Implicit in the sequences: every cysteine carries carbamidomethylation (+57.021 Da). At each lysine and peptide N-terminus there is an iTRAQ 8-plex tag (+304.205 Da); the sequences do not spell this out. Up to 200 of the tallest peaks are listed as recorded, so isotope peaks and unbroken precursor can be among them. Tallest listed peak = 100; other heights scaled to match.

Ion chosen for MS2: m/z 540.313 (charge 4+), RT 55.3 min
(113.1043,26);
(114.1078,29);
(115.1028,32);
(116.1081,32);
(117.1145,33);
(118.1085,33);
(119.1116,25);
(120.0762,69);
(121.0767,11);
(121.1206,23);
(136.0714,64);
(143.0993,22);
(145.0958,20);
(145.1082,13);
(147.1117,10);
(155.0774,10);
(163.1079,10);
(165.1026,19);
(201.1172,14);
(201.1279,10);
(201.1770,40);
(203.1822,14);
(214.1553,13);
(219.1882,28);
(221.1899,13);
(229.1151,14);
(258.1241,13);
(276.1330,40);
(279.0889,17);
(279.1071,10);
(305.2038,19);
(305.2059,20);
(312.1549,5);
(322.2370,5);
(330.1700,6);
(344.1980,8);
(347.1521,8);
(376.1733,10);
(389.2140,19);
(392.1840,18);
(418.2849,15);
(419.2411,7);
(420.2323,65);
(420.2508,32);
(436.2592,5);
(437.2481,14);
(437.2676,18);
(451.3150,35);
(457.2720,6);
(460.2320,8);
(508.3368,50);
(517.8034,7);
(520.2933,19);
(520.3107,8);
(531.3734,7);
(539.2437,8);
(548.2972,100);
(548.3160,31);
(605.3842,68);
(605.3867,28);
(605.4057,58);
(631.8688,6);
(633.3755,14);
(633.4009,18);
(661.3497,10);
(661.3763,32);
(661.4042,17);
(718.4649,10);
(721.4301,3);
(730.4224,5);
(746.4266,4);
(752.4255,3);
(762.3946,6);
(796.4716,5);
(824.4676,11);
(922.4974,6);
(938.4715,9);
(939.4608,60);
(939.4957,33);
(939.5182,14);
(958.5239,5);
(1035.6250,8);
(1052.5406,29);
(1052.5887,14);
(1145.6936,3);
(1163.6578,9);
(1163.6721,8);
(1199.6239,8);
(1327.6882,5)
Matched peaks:
ion	m/z
b2	548.2972
b1	420.2323
b5	939.4608
y2	508.3368
y1	451.3150
reporter	117.1145
reporter	118.1085
reporter	115.1028
reporter	116.1081
b3	661.3763
b6	1052.5406
reporter	114.1078
y3	605.3867
reporter	113.1043
reporter	119.1116
reporter	121.1206
internal IFQ	389.2140
a3	633.3755
y4	718.4649
internal YDIF	539.2437
b7	1199.6239
a2	520.3107
b8	1327.6882
Putative IDs:
1) DQIYDIFQLLPGK [99%]
Calculated mass: 2157.2295 Da; Matched intensity: 40%; Cleavages seen: 11 of 12; Order not fixed by the main ion series: Y4-D5

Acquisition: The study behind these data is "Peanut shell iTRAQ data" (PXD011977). This sample is of Arachis hypogaea origin. Sample conditions: run type: fraction series; material: shell; extract: high-pH reversed-phase peptide fraction; itraq channels: mixed treatment conditions. The proteins underwent trypsin digestion. Acquired on TripleTOF 5600.